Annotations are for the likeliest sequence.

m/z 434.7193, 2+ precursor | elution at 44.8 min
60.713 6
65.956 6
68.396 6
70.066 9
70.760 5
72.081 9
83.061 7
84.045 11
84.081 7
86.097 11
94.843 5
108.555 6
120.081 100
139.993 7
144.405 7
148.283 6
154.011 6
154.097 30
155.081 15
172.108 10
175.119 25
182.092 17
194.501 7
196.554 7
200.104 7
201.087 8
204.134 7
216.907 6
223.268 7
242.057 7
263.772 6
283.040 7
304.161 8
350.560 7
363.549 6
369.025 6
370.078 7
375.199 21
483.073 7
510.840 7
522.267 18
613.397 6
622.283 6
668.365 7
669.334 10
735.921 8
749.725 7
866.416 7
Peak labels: 175.119 = y1 | 304.161 = y2 | 375.199 = y3 | 522.267 = y4 | 669.334 = y5 | 200.104 = b2 | 182.092 = b2-H2O | 172.108 = a2 | 201.087 = internal AE | 84.045 = immonium E-H2O | 120.081 = immonium F
Likeliest peptide: QAFFAER
Confidence: firm, 99%
Other candidates: -
Modified residues: none
Formula: C40H57N11O11
Calculated mass: 867.4239 Da
Share of listed intensity explained: 45%
Protein: Annexin (ANXA4, A0A671WMU2)
Protein positions: 265-271
Species: Sparus aurata
Neutral mass: 867.424 Da

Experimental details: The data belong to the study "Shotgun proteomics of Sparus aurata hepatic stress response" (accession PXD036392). This sample is of Sparus aurata origin. Sample details: material: liver; trial: hypoxia; time: 48 h. Digest: trypsin. The instrument used was Q Exactive.